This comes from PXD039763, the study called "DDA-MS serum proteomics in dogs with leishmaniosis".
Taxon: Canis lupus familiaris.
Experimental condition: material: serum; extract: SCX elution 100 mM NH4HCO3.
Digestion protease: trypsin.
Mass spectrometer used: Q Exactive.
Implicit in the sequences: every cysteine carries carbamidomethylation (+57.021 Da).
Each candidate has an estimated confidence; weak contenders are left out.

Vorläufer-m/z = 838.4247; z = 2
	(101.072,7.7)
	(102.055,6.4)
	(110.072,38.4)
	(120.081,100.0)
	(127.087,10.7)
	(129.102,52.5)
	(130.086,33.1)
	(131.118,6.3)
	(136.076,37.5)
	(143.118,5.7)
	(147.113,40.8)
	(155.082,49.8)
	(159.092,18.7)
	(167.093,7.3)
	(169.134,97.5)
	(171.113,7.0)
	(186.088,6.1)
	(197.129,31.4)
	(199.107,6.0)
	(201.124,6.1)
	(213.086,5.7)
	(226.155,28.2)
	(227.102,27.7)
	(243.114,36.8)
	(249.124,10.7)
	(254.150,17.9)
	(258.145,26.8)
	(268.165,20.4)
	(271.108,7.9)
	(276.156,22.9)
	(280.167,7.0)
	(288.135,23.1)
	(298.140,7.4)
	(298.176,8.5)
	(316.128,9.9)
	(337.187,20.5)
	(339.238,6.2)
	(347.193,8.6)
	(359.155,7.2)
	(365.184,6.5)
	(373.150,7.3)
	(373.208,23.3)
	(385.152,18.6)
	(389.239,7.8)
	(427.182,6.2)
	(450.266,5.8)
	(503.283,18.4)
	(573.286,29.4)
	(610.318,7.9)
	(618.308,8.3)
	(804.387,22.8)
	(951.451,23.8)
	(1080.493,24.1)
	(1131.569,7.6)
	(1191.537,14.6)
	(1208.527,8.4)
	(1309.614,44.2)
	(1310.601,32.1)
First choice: IGPVTQEFWDNLEK
Probability: 0.55
Runners-up: LGPVTQEFWDNLEK (prob. 0.45)
The I/L forms fit the peaks equally well.
Precursor neutral mass: 1674.835 Da
Identified fragments (best match): 120.081 imm(F); 129.102 y1-H2O+; 1309.614 y10+; 147.113 y1+; 130.086 y1-NH3+; 258.145 y2-H2O+; 1080.493 y8+; 951.451 y7+; 276.156 y2+; 804.387 y6+; 268.165 b3+; 159.092 imm(W); 503.283 y4+; 254.150 int. GPV; 1191.537 y9-NH3+; 298.176 int. PVT; 618.308 y5+; 389.239 y3+; 101.072 imm(Q); 359.155 int. TQE; 171.113 b2+; 280.167 int. PVT-H2O; 102.055 imm(E); 450.266 b5-H2O+; 143.118 a2+